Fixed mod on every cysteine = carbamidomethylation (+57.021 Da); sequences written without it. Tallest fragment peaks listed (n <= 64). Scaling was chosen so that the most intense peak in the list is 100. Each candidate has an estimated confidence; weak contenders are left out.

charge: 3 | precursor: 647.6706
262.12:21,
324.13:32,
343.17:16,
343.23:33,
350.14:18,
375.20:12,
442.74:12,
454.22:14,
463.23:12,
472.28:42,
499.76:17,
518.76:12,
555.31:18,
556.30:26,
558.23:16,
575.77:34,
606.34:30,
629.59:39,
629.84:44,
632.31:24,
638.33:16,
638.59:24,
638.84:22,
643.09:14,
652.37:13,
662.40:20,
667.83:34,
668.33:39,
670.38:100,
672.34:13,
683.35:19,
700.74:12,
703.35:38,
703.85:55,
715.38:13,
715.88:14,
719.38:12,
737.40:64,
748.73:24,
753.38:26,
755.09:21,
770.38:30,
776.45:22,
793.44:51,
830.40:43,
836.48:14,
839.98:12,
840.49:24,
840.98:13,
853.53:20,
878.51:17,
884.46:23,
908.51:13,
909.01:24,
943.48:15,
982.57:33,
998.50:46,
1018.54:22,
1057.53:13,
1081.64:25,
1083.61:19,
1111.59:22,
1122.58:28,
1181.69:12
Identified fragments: 472.28 [y4] | 670.38 [y6] | 830.40 [y7] | 1057.53 [y9] | 343.17 [b3] | 638.33 [b6] | 737.40 [b7] | 884.46 [b8] | 442.74 [b8 2+] | 998.50 [b9] | 499.76 [b9 2+] | 1111.59 [b10] | 556.30 [b10 2+] | 555.31 [y5-H2O] | 652.37 [y6-H2O] | 719.38 [b7-H2O] | 375.20 [int. FNL]
Top candidate: DARPPTVFNLCPTPEVK
Estimated probability: 0.99
Modified residues: only the fixed ones
Monoisotopic mass: 1939.9826 Da
Precursor mass error: +3.8 ppm
Share of listed intensity explained: 31%
Likely also present: AHDYALVHQDIAAVVEASRPVPVK/4 at m/z 647.10, with 324.13 [b3] | 343.23 [y3] | 558.23 [b5] | 770.38 [b7] | 853.53 [y8] | 982.57 [y9] | 1081.64 [y10]

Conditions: Material from Myxococcus xanthus DK 1622 was analysed. Recorded for this sample: strain: DK1622 background; material: cells. Protein digestion was performed with trypsin. Acquisition: HCD on Orbitrap Exploris 480.